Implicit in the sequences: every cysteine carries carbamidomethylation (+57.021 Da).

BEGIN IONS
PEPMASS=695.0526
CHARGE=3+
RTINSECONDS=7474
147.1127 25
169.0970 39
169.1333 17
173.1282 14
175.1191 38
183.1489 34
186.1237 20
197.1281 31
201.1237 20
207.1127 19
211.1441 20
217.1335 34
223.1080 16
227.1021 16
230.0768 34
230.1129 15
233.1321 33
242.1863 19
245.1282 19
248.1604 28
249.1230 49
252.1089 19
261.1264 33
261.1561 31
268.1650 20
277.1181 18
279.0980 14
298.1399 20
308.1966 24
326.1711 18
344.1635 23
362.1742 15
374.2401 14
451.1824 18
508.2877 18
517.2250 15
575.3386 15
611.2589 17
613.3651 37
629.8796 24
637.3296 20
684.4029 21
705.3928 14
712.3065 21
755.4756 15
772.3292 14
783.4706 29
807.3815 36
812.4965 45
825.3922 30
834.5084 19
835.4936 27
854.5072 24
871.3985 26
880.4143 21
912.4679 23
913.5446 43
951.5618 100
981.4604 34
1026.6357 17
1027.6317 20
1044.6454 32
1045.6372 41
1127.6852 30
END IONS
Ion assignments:
175.1191 y(1) +R
613.3651 y(5)
684.4029 y(6) +A
783.4706 y(7) +V
854.5072 y(8) +A
951.5618 y(9) +P
629.8796 y(12)^2 +PPL
252.1089 b(2) +NH
611.2589 b(5) +MDI
712.3065 b(6) +T
825.3922 b(7) +I
807.3815 b(7)-18
268.1650 internal-PAV
298.1399 internal-APE
308.1966 internal-IPP
326.1711 internal-PEV
Putative peptide: NHMDITIPPLPAVAPEVLR
Confidence: 99%
Mods: none | Elemental formula: C94H155N25O26S | Error: +3.1 ppm | Cleavages seen: 10 of 18 | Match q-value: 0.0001 | Neutral mass: 2082.136 Da | Order taken from the database: N1-H2, M3-I5, P8-L10, P15-L18

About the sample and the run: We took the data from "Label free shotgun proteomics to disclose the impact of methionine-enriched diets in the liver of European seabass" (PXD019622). The analysed material came from Dicentrarchus labrax. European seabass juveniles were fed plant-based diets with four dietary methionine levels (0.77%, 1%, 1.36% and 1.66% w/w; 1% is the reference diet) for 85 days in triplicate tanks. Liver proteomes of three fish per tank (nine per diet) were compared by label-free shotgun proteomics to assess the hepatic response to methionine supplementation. Conditions of this sample: material: liver; time: 85 days of feeding. Digestion enzyme: trypsin. Acquisition was done on Q Exactive.